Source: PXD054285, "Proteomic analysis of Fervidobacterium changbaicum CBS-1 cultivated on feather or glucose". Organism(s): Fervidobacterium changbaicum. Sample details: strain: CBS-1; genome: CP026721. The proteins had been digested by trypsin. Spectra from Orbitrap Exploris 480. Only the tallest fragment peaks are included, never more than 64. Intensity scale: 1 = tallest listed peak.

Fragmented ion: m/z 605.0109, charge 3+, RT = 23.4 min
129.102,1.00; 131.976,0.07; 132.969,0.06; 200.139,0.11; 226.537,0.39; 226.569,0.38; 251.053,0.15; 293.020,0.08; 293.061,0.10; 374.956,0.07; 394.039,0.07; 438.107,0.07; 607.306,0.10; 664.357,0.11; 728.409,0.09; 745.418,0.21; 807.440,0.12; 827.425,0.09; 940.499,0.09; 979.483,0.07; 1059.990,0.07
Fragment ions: 745.418 y7; 664.357 y12++; 728.409 y13++; 807.440 y15++; 200.139 b2; 827.425 b8; 940.499 b9; 129.102 y1-H2O
Peptide: AKSAKPEDIKNALAQTK (90%)
Elemental formula: C78H137N23O26; Theoretical neutral mass: 1812.0105 Da; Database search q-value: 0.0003